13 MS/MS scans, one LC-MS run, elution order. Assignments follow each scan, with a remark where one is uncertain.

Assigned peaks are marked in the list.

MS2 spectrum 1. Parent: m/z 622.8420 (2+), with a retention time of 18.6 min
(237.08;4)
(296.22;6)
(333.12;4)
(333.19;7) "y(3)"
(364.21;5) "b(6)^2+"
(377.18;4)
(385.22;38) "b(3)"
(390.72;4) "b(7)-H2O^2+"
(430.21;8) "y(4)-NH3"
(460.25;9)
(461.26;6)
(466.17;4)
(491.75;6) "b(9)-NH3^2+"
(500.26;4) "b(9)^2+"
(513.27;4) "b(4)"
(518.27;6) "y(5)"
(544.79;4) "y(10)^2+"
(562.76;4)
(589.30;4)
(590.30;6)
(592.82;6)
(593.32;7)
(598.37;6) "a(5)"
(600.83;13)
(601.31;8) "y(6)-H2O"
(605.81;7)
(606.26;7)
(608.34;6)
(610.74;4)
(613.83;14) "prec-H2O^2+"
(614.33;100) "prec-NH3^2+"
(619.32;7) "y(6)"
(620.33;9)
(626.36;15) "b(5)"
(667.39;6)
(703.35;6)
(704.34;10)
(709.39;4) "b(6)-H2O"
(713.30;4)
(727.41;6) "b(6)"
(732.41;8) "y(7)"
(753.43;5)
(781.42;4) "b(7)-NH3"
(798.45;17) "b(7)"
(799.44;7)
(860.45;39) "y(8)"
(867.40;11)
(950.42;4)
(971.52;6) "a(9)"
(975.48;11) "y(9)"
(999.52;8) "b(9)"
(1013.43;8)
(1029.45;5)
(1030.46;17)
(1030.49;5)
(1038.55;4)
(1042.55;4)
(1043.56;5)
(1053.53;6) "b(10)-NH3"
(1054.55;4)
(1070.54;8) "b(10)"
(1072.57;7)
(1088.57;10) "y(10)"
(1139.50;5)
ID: RLDQLTANSAR 99%
Formula: C50H89N19O18
Theoretical neutral mass: 1243.6633 Da
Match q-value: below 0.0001
Source protein: Glial fibrillary acidic protein (GFAP, P14136)
Termini: one end was not made by the enzyme

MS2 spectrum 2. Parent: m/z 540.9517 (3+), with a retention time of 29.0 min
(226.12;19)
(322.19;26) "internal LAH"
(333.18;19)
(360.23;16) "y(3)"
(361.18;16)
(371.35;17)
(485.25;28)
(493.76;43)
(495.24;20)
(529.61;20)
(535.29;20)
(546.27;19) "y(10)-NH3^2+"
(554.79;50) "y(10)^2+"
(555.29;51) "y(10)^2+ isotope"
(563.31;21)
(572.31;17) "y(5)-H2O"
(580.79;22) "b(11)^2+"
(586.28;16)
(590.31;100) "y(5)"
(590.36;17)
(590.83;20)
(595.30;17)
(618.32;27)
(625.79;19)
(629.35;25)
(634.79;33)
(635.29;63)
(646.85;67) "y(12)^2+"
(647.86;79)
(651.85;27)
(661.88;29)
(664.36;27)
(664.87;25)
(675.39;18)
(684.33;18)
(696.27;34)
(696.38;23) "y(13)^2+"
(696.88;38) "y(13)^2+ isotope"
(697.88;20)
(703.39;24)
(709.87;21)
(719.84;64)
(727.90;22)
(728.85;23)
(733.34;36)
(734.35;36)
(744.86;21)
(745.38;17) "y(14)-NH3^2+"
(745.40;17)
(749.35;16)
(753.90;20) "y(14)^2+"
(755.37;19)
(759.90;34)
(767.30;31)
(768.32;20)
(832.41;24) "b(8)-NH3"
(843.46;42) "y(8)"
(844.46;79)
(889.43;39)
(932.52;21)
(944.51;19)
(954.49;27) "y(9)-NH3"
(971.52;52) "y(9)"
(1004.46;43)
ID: NDVLAHQAT(-h2o)VETVNK 70% or NDVLAHQATVET(-h2o)VNK 10% or NDVLAHQATVE(-h2o)TVNK 5%
Positional isomers that this scan does not fully resolve.
Source protein: Microtubule-actin cross-linking factor 1, isoforms 6/7 (MACF1, O94854)

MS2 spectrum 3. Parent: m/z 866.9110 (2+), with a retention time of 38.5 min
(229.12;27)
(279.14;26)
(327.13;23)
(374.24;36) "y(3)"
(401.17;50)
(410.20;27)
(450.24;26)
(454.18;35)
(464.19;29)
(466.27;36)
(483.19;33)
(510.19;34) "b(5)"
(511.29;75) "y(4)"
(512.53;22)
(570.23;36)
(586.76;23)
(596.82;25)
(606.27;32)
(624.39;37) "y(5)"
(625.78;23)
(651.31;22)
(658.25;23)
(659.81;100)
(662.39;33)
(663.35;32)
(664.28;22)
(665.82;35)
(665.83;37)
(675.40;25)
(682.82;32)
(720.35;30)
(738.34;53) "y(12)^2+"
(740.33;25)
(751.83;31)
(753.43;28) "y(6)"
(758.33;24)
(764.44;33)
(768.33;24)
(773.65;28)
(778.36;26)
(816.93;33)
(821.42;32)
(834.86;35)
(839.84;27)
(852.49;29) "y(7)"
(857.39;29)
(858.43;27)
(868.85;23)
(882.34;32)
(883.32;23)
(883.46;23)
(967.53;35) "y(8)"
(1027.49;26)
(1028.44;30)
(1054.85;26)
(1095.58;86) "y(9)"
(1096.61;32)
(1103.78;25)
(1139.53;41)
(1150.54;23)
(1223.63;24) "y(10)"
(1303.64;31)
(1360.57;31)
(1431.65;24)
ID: IGSC(triox)TQQDVELHVQK 85%
Formula: C70H117N21O28S
Theoretical neutral mass: 1731.8098 Da
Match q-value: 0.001
Source protein: Aspartate--tRNA ligase, cytoplasmic (DARS1, P14868)

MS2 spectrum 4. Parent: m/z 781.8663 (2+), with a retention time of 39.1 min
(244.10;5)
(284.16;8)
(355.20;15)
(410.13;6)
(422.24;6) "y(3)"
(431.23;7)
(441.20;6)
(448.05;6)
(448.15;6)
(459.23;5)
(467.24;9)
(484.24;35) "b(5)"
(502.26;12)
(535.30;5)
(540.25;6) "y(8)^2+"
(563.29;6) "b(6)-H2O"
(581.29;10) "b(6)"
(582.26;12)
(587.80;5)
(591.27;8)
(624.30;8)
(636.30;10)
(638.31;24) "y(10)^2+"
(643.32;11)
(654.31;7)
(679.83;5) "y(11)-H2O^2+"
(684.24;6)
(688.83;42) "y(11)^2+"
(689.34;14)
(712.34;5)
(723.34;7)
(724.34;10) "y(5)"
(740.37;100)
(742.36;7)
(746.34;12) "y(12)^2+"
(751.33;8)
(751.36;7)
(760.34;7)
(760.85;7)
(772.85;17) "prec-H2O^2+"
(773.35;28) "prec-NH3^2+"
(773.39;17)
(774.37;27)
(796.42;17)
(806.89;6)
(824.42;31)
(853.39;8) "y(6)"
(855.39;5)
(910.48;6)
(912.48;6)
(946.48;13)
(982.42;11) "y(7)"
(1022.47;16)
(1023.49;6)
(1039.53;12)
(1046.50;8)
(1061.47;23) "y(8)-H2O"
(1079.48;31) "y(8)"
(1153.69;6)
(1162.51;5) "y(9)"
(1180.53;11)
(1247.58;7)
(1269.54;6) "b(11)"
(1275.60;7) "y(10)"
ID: ADTLT(-h2o)PEEC(pam)QQFK 40% or ADT(-h2o)LTPEEC(pam)QQFK 30% or AD(-h2o)TLTPEEC(pam)QQFK 10%
Positional isomers that this scan does not fully resolve.
Source protein: Septin-7 (SEPTIN7, Q16181)

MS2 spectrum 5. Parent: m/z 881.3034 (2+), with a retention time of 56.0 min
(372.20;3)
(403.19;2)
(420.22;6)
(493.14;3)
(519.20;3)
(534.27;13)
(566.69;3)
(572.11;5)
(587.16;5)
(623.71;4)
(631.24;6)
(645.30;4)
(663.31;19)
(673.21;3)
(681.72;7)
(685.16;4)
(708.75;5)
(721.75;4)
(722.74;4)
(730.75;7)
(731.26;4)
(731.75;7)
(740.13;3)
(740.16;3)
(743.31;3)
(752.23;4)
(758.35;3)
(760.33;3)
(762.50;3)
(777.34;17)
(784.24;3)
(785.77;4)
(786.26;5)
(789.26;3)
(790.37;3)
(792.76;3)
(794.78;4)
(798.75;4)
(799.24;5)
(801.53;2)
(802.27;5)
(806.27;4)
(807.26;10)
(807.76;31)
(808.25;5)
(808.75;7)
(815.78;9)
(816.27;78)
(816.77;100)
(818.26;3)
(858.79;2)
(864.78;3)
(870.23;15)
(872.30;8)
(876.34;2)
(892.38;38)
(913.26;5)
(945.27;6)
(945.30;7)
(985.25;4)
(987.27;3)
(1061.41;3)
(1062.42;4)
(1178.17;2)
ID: unidentified

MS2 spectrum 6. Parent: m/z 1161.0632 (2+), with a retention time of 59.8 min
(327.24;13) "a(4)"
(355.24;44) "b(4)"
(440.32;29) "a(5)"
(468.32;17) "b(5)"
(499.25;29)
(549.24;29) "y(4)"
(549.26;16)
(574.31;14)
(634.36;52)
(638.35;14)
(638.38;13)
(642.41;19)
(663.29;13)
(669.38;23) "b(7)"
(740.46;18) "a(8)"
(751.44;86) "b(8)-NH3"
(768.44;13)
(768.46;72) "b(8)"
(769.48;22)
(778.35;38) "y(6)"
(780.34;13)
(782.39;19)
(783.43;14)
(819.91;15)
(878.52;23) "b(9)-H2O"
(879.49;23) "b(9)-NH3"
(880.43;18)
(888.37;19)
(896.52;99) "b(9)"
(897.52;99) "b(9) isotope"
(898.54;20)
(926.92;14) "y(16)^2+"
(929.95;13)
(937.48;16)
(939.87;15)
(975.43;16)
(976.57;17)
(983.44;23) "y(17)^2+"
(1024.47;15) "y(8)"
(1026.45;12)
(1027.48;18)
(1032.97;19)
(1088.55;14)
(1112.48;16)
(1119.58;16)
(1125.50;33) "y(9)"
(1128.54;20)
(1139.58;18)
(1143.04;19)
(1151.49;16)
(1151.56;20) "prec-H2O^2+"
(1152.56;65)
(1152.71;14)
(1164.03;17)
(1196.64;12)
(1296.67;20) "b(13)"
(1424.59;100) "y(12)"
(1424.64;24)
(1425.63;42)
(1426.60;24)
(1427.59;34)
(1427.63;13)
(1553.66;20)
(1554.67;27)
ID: GALILSNVQPSDTM(ox)VTQC(pam)EAR selected as M+1 55% or GALILSNVQ(deam)PSDTM(ox)VTQC(pam)EAR 35%
Deamidation and a 13C precursor both add about 1 Da.
Source protein: Neural cell adhesion molecule L1 (L1CAM, P32004)

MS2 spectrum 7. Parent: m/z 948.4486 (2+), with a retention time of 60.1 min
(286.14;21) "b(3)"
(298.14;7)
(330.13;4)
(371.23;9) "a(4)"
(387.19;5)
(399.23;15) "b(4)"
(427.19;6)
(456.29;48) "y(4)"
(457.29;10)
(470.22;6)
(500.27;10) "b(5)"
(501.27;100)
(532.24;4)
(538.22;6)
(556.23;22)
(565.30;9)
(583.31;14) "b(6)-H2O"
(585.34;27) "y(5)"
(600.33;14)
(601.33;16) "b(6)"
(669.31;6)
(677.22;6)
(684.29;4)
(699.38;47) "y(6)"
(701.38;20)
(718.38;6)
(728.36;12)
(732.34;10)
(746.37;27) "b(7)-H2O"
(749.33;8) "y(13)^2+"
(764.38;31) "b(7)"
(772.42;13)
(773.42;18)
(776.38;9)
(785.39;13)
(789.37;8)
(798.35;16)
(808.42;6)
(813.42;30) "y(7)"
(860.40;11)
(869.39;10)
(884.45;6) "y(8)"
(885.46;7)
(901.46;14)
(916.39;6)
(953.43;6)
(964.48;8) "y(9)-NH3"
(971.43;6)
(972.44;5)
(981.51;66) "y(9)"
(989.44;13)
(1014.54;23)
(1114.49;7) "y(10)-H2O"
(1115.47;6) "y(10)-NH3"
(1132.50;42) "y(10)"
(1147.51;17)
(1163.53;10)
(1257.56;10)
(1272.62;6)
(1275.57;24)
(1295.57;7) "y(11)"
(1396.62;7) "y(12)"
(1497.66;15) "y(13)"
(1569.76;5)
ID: GEVITTYC(triox)PANNEPIAR 90%
Formula: C79H126N22O30S
Theoretical neutral mass: 1894.8731 Da
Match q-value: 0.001
Source protein: Alpha-aminoadipic semialdehyde dehydrogenase (ALDH7A1, P49419)

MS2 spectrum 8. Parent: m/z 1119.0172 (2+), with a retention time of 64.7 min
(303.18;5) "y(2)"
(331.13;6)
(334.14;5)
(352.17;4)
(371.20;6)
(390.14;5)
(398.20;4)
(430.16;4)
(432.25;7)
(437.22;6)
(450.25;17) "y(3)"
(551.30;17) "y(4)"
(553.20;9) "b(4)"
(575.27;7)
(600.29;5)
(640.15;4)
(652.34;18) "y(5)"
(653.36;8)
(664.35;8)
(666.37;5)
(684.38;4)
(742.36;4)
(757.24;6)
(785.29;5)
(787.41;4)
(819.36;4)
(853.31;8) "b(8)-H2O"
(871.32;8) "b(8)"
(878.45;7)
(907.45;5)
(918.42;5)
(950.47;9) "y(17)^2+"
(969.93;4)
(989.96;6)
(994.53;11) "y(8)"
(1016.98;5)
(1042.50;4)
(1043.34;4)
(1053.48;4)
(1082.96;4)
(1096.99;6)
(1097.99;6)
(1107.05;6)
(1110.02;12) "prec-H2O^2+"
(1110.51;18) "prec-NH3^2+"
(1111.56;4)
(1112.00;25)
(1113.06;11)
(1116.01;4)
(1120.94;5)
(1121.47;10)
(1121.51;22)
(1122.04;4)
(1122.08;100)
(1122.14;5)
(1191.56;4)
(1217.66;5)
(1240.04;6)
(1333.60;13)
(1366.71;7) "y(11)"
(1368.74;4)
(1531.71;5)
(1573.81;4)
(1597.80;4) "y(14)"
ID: YC(pam)SQSGSSPFQQTLTTFQR 99%
Formula: C96H145N27O33S
Theoretical neutral mass: 2236.0219 Da
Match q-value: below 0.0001
Source protein: Protein tweety homolog 2 (TTYH2, Q9BSA4)
Termini: one end was not made by the enzyme

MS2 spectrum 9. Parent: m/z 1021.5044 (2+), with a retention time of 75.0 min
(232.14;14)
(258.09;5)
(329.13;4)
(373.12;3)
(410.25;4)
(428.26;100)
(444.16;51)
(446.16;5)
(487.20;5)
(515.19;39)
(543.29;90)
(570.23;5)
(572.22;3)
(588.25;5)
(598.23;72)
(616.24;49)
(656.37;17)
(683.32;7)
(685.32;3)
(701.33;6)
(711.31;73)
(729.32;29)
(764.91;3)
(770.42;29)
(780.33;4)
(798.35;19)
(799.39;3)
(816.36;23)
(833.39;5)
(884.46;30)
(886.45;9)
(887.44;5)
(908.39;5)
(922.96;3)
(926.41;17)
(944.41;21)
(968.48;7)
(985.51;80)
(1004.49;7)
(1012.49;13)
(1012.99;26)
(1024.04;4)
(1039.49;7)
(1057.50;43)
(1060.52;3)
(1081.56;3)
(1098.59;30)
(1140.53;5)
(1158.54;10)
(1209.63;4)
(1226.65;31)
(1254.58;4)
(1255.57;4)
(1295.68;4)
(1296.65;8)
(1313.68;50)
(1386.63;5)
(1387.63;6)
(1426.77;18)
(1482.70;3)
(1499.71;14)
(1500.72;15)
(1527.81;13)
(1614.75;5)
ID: unassigned

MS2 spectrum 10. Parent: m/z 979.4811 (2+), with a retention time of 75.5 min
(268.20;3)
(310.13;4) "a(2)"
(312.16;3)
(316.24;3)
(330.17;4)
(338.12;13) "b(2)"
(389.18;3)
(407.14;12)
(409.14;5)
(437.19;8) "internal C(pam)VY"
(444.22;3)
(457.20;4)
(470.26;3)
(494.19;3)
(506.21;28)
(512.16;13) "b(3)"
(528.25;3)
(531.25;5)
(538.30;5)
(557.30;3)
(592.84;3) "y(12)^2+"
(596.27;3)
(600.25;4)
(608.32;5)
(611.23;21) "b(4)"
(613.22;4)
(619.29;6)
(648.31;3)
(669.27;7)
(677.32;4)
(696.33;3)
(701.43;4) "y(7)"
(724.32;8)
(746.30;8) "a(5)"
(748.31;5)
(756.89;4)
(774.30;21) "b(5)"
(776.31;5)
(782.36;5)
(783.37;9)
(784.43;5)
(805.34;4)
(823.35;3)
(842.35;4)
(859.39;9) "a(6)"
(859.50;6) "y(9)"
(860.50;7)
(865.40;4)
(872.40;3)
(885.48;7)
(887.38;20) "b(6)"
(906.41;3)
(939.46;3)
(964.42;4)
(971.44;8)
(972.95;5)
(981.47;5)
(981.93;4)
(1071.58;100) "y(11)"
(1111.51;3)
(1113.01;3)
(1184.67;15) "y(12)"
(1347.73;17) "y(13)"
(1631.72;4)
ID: YC(pam)C(pam)VYLPDGTASLALAR 90%
Formula: C86H136N22O26S2
Theoretical neutral mass: 1956.9438 Da
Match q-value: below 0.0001
Source protein: Regulator of G-protein signaling 14 (RGS14, O43566)

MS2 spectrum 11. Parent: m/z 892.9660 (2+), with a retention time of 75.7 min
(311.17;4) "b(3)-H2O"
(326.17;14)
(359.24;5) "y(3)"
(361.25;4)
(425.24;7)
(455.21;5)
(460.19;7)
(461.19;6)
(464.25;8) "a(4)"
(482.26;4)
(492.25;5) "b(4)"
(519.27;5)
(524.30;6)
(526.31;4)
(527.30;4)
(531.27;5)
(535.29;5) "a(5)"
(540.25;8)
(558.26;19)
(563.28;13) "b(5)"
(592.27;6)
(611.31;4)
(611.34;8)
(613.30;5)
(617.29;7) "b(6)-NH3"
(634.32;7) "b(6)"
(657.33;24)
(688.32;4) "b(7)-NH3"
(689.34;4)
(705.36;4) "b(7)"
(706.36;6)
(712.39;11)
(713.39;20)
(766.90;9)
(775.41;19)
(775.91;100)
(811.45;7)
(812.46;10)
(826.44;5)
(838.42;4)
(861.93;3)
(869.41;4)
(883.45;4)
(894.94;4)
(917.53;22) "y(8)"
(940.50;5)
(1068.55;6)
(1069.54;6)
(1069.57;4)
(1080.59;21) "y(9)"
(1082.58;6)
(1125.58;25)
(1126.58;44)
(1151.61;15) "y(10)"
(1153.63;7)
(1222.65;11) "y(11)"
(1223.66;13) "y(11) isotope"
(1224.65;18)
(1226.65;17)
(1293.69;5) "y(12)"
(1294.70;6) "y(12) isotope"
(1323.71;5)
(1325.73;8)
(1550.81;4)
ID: LTNYAAAYC(pam)TGLLLAR 90%
Formula: C80H129N21O23S
Theoretical neutral mass: 1783.9291 Da
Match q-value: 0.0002
Source protein: Large ribosomal subunit protein uL18 (RPL5, P46777)
Termini: one end was not made by the enzyme

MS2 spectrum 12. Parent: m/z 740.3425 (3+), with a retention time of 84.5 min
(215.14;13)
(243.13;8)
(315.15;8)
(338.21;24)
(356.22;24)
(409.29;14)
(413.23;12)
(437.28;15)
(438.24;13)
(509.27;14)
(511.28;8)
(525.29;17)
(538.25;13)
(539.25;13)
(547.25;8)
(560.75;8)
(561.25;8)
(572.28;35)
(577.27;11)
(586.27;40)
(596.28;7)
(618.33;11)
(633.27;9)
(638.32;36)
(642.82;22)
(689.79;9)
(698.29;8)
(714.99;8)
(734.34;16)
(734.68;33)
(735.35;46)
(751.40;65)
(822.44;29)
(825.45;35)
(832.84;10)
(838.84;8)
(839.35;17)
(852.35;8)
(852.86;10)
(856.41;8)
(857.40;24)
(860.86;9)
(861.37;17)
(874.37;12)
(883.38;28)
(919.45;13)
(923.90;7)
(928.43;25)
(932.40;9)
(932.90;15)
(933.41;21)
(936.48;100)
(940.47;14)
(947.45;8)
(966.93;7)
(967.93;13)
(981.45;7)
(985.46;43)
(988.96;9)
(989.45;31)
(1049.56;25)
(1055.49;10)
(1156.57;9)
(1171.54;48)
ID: no reliable match

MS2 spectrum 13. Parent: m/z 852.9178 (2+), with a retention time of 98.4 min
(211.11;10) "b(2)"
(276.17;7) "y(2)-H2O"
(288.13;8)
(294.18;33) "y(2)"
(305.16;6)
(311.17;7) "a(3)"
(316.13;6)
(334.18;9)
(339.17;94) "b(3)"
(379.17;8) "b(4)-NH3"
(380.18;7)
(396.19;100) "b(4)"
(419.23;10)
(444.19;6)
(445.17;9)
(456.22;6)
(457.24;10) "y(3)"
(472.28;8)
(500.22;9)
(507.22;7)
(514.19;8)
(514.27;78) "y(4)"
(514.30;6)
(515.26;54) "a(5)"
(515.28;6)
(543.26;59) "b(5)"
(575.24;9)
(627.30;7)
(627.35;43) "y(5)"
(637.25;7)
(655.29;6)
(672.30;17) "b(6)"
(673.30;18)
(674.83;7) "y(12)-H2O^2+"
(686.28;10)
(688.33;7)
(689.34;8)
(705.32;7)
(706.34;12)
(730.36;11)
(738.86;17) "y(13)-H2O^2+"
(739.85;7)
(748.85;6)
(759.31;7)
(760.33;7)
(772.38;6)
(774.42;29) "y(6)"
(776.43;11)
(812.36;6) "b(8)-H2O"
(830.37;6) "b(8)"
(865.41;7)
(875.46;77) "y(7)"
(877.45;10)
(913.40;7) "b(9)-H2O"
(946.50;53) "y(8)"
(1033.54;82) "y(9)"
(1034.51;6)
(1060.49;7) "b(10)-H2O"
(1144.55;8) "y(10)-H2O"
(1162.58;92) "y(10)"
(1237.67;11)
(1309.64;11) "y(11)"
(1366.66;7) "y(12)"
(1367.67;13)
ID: (pyro)-EVQGFESATFLGYFK 75%

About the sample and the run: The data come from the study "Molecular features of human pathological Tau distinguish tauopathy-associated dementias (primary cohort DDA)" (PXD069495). Sample: Homo sapiens. Experimental condition: material: cerebral cortex; clinical group: chronic traumatic encephalopathy; extract: sarkosyl-insoluble fraction. The protease here was trypsin. MS/MS acquired on timsTOF Pro.